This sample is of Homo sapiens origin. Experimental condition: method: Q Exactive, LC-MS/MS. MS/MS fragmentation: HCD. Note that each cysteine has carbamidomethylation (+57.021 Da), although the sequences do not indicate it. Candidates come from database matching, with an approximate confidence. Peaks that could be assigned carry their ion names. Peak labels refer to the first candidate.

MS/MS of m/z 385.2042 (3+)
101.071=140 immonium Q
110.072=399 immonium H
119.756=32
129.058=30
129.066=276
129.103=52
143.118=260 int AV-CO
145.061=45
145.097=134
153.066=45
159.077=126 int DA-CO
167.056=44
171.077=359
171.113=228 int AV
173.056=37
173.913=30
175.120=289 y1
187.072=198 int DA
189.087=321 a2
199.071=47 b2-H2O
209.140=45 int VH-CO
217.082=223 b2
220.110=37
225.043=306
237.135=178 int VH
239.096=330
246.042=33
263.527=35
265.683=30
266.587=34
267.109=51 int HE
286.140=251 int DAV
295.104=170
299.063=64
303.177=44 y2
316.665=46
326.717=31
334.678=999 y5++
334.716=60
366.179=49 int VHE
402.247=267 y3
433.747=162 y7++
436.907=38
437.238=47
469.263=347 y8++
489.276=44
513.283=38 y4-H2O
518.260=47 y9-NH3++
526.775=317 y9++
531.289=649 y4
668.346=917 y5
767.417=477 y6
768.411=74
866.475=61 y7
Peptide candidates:
* TDAVVHEVQR, probability 99%
Modifications: none; Molecular formula: C48H80N16O17; Calculated mass: 1152.5887 Da; Precursor mass error: +1.8 ppm; Intensity explained: 74%; Backbone bonds with an ion: 9 of 9; Observed mass: 1152.591 Da